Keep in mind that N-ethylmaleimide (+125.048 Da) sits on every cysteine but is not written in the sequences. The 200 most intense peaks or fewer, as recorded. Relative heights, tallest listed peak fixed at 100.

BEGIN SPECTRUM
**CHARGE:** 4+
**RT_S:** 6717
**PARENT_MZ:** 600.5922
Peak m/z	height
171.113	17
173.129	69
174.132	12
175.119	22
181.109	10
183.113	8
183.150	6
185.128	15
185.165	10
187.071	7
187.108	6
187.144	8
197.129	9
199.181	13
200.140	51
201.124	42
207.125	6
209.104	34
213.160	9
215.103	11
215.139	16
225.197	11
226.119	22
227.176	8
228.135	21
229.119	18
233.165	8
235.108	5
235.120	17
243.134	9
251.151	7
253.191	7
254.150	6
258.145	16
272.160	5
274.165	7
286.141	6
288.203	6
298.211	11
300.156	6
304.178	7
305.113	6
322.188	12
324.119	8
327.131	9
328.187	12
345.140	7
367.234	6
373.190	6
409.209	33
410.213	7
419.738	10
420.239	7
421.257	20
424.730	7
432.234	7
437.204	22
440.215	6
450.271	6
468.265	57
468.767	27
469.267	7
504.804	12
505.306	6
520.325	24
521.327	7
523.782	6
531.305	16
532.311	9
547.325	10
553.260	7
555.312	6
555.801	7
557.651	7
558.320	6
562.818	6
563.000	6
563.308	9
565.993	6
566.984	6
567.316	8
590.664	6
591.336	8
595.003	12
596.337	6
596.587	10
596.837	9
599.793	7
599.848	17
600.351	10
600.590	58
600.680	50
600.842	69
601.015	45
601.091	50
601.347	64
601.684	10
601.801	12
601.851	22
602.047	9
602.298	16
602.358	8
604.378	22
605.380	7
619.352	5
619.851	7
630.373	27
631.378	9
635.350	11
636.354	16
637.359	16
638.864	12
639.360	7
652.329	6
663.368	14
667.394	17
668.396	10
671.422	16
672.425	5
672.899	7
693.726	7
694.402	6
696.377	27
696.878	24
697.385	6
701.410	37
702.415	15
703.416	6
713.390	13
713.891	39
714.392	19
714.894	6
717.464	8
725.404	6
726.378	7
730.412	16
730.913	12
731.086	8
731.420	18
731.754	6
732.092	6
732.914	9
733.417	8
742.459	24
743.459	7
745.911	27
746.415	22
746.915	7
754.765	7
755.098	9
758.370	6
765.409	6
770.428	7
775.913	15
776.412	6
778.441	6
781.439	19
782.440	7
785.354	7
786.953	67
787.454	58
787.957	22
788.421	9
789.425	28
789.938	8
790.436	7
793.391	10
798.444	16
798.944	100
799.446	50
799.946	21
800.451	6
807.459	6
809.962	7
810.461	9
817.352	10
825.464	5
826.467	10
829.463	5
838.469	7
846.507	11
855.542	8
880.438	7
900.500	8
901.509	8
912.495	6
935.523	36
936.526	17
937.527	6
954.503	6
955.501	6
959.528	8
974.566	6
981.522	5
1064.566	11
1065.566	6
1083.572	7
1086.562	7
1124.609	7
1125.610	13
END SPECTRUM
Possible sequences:
1. HAIVVFNKVDLVEPHAVVAWR, probability 99%
Calculated mass: 2398.3274 Da | Precursor error: +5.1 ppm | Protein match: Guanine nucleotide-binding protein-like 1 (Ns4, Q9VIJ9) | Order not fixed by the main ion series: L11-V12, A19-W20
Assignments: y1 175.119 | a2 181.109 | b2 209.104 | b3-18 304.178 | b3 322.188 | internal-VDL 328.187 | y7^2 419.738 | y7^2 isotope 420.239 | b4 421.257 | y3 432.234 | y8^2 468.265 | y8^2 isotope 468.767 | y8^2 2nd isotope 469.267 | b9^2 504.804 | b9^2 isotope 505.306 | b5 520.325 | b5 isotope 521.327 | y9-18^2 523.782 | y4 531.305 | y4 isotope 532.311 | b15^3 566.984 | b15^3 isotope 567.316 | b16^3 590.664 | parent-17^4 596.337 | parent-17^4 isotope 596.587 | parent-17^4 2nd isotope 596.837 | parent^4 600.590 | parent^4 isotope 600.842 | parent^4 2nd isotope 601.091 | y5 630.373 | y5 isotope 631.378 | y11^2 638.864 | y11^2 isotope 639.360 | b6 667.394 | b6 isotope 668.396 | y12^2 696.377 | y12^2 isotope 696.878 | y12^2 2nd isotope 697.385 | y6 701.410 | y6 isotope 702.415 | y6 2nd isotope 703.416 | y19^3 731.086 | y19^3 isotope 731.420 | y19^3 2nd isotope 731.754 | y19^3 3rd isotope 732.092 | b13^2 732.914 | b13^2 isotope 733.417 | y13^2 745.911 | y13^2 isotope 746.415 | y13^2 2nd isotope 746.915 | y20^3 754.765 | y20^3 isotope 755.098 | b7 781.439 | b7 isotope 782.440 | parent^3 800.451 | y14^2 809.962 | y14^2 isotope 810.461 | y7 838.469 | y8 935.523 | y8 isotope 936.526 | y8 2nd isotope 937.527 | y9 1064.566 | y9 isotope 1065.566
Probably co-isolated: NILDKEIQEISTLKR/3 at m/z 600.68, with b2 228.135 | y5 604.378 | y6 717.464 | b7 826.467 | y7 846.507 | y8 974.566 | b9 1083.572

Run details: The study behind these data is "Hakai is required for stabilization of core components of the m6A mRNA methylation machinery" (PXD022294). The biological material was derived from Drosophila melanogaster. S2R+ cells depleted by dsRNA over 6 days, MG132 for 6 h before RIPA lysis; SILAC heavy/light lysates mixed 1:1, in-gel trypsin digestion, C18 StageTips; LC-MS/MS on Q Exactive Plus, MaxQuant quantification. The sample: strain: S2R+; material: cells; silac mix: Hakai knockdown (heavy) vs lacZ control knockdown (light), forward. Digestion of the proteins employed trypsin. Spectra were recorded on Q Exactive Plus using HCD fragmentation.